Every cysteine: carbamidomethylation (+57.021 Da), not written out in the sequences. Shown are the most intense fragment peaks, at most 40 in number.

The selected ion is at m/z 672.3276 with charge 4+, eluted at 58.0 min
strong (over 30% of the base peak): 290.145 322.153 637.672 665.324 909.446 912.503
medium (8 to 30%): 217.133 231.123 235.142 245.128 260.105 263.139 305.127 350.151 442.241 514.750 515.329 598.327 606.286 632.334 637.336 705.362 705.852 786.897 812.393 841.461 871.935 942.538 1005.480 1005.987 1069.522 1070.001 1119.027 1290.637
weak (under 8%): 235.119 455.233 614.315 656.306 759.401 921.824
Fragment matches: 217.133 = internal PF-CO, 235.119 = internal HP, 235.142 = internal YV-CO, 245.128 = internal PF, 263.139 = internal YV, 290.145 = y2, 322.153 = a2, 350.151 = b2, 455.233 = y7 2+, 514.750 = y8-H2O 2+, 665.324 = y5, 812.393 = y6, 909.446 = y7, 1005.480 = y15 2+, 1005.987 = y15 2+ isotope, 1070.001 = y16 2+
Proposed sequence: WYVVQ[+0.9840]TNYDRWKHPFFLDDR, weak, 50% or WYVVQTN[+0.9840]YDRWKHPFFLDDR, very weak, 35%
Too few site-determining ions to place the modification firmly.
Taxon: Homo sapiens
Neutral mass: 2685.281 Da

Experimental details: Sample species: Homo sapiens. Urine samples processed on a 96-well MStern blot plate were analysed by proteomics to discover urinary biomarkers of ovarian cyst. Recorded for this sample: material: urine; method: MStern blot, Q Exactive, 75 min gradient, DDA. Digestion: trypsin. Acquired with HCD fragmentation.